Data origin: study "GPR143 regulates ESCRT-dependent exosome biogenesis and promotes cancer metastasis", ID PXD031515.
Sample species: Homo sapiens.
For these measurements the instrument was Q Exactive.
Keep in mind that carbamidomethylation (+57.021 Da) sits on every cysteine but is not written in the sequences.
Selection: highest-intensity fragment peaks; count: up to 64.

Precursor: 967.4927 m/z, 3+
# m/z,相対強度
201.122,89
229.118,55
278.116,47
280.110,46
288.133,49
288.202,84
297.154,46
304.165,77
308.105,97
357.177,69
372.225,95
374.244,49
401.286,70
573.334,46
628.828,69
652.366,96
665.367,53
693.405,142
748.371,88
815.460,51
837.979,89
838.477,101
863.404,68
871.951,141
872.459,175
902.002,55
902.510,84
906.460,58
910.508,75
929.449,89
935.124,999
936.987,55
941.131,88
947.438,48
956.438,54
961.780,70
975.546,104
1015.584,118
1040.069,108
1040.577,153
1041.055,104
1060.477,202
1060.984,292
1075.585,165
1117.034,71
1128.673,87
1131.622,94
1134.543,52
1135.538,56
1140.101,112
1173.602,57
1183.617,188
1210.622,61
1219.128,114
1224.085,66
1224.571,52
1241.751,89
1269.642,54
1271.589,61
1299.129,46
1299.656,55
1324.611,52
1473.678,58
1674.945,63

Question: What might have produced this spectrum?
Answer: GVFCASEAEFQGYNVLLSLNKGDILR - 0.99

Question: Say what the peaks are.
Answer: 288.202 -> y2+ | 304.165 -> b3+ | 401.286 -> y3+ | 573.334 -> y5+ | 815.460 -> y7+ | 837.979 -> y15++ | 838.477 -> y15++ M+1 | 902.002 -> y16++ | 902.510 -> y16++ M+1 | 975.546 -> y17++ | 1015.584 -> y9+ | 1040.069 -> y18++ | 1040.577 -> y18++ M+1 | 1075.585 -> y19++ | 1128.673 -> y10+ | 1140.101 -> y20++ | 1183.617 -> y21++ | 1210.622 -> y22-NH3++ | 1219.128 -> y22++ | 1241.751 -> y11+ | 1674.945 -> y15+

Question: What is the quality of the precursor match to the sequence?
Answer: The theoretical m/z is 967.4919, which gives an error of +0.8 ppm.

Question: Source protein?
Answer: Germinal-center associated nuclear protein (MCM3AP, O60318), residues 797 to 822.

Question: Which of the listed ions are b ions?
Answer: b3.

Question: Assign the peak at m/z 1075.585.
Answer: The ion observed at m/z 1075.585 is y19++. It represents the last 19 residues (AEFQGYNVLLSLNKGDILR), charge 2+.